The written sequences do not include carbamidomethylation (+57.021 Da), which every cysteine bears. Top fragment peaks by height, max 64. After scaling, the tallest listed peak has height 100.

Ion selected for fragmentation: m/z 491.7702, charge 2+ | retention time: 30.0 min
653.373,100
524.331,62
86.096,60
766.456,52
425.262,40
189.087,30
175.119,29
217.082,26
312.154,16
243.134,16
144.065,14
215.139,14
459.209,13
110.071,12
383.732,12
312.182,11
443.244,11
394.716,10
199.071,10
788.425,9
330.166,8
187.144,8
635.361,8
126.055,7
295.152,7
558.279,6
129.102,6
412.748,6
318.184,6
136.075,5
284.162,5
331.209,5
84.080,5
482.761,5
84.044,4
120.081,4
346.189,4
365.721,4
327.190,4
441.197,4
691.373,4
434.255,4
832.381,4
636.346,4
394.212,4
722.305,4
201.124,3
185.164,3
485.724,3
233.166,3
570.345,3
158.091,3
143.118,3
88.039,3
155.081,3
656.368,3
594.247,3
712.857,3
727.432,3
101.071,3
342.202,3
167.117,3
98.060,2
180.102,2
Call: DTLEVIHR, almost certain, 99%
PTMs: none
Formula: C42H71N13O14
Theoretical neutral mass: 981.5243 Da
Precursor error: +1.5 ppm
Intensity explained: 79%
Cleavages seen: 7 of 7
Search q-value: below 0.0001
Protein: Ubiquitin family protein (TGME49_212820, S8GH27)
Measured neutral mass: 981.526 Da
Order not shown by the fragments: none
Explained peaks: {"E-H2O immonium": 84.044, "L/I immonium": 86.096, "a1": 88.039, "H immonium": 110.071, "y1-NH3": 158.091, "y1": 175.119, "TL-CO internal": 187.144, "a2": 189.087, "b2-H2O": 199.071, "TL internal": 215.139, "b2": 217.082, "LE internal": 243.134, "y2-NH3": 295.152, "b3-H2O": 312.154, "y2": 312.182, "y5-H2O(2+)": 318.184, "y5(2+)": 327.190, "b3": 330.166, "LEV internal": 342.202, "y6(2+)": 383.732, "y3": 425.262, "y7(2+)": 434.255, "b4-H2O": 441.197, "b4": 459.209, "parent-H2O(2+)": 482.761, "y4": 524.331, "b5": 558.279, "y5-H2O": 635.361, "y5-NH3": 636.346, "y5": 653.373, "y6": 766.456}

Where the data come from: Derived from Toxoplasma gondii ME49. Conditions of this sample: strain: ME49; extract: in-gel tryptic digest. Proteins were digested with trypsin. Acquired on Orbitrap Eclipse.